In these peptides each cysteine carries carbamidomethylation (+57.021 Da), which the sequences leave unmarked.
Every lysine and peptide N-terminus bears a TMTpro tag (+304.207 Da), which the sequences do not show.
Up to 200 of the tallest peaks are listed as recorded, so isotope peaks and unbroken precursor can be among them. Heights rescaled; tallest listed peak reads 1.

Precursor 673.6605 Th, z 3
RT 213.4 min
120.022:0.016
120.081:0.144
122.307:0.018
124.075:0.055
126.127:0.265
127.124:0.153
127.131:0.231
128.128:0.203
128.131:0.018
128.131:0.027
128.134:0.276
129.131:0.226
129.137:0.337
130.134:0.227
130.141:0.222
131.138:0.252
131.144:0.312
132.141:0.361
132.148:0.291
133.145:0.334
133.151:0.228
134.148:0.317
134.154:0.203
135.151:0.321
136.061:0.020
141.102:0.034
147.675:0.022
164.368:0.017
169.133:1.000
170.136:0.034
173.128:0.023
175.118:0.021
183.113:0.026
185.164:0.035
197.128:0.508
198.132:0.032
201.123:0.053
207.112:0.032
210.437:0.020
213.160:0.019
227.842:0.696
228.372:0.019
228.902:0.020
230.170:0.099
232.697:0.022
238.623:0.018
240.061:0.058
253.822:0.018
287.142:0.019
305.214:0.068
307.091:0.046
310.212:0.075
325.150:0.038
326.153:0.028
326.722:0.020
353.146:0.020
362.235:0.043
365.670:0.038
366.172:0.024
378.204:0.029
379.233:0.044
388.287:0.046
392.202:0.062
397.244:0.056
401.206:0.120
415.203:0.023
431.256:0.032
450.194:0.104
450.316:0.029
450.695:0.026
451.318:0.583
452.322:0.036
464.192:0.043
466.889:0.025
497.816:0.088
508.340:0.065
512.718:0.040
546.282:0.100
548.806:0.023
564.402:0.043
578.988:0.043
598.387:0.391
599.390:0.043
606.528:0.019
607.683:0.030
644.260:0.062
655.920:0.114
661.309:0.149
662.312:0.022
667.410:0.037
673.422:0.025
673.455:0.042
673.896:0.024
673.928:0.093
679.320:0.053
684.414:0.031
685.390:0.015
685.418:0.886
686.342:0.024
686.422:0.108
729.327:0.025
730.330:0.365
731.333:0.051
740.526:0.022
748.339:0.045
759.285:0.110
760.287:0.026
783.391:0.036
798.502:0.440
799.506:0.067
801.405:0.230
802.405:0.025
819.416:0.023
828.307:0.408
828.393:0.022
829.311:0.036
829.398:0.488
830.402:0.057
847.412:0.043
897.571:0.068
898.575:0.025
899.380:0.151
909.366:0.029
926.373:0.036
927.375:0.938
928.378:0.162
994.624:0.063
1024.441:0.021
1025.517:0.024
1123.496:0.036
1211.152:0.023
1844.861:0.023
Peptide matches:
1. GS(+79.97)DDS(+79.97)VPVISFK | 99%
Modified residues: phosphorylation on S2 and phosphorylation on S5; Intensity explained: 73%; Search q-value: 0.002; Species: Homo sapiens; Observed mass: 2017.960 Da; Order not shown by the fragments: S2-D3, S5-V6
Peaks accounted for:
  169.133 int(VP-28)
  927.375 b6-98
  685.418 y3
  451.318 y1
  197.128 int(VP)
  798.502 y4
  828.307 b5-98
  598.387 y2
  132.141 tag reporter
  129.137 tag reporter
  133.145 tag reporter
  135.151 tag reporter
  134.148 tag reporter
  131.144 tag reporter
  132.148 tag reporter
  128.134 tag reporter
  126.127 tag reporter
  131.138 tag reporter
  127.131 tag reporter
  133.151 tag reporter
  130.134 tag reporter
  129.131 tag reporter
  130.141 tag reporter
  128.128 tag reporter
  134.154 tag reporter
  928.378 b6-98 isotope
  127.124 tag reporter
  661.309 b4-98
  120.081 imm(F)
  759.285 b4
  686.422 y3 isotope
  546.282 b3-98
  497.816 y6^2+
  310.212 int(PVI)
  305.214 cleaved tag
  897.571 y5
  799.506 y4 isotope
  994.624 y6
  644.260 b3
  397.244 int(PVIS)
  201.123 int(IS)
  599.390 y2 isotope
  362.235 b1
  667.410 y3-18
  1123.496 b8-98
  829.311 b5-98 isotope
  452.322 y1 isotope
  185.164 int(VI-28)
  170.136 int(VP-28) isotope
  198.132 int(VP) isotope
  431.256 b2-98
  128.131 tag reporter
  183.113 int(IS-18)
  760.287 b4 isotope
  898.575 y5 isotope
  173.128 int(IS-28)
  662.312 b4-98 isotope
  213.160 int(VI)
  128.131 tag reporter

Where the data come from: Sample species: Homo sapiens. Recorded for this sample: method: TMTpro 18-plex, Orbitrap HCD MS2. The digesting enzyme was trypsin. The technique used to fragment the peptides was HCD.